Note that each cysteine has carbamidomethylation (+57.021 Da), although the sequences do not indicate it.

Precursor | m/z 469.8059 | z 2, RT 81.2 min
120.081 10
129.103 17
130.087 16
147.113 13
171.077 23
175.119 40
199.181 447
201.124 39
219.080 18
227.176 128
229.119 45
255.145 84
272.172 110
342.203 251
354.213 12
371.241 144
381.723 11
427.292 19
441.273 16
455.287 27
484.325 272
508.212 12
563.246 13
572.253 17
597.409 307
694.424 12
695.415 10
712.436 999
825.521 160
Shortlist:
1) LLDLLVPR: confident, 99%
Chemical formula: C44H79N11O11
Calculated mass: 937.5961 Da
Mass error: +1.3 ppm
Matched intensity: 95%
Cleavages seen: 7 of 7
Measured neutral mass: 937.597 Da
Order taken from the database: none
Ions assigned: {"y1+": 175.119, "y2+": 272.172, "y3+": 371.241, "y4+": 484.325, "y5+": 597.409, "y6+": 712.436, "y7+": 825.521, "b2+": 227.176, "b3+": 342.203, "b4+": 455.287, "y2-NH3+": 255.145, "y3-NH3+": 354.213, "y6-H2O+": 694.424, "y6-NH3+": 695.415, "a2+": 199.181, "a4+": 427.292, "int. LD-CO": 201.124, "int. LD": 229.119, "int. DLLV": 441.273}

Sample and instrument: Species of origin: Moorella thermoacetica ATCC 39073. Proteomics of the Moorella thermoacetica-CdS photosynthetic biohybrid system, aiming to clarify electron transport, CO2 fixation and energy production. Sample conditions: strain: ATCC 39073. Enzymatic digestion was performed using trypsin. Spectra were recorded on Orbitrap Fusion Lumos using HCD fragmentation.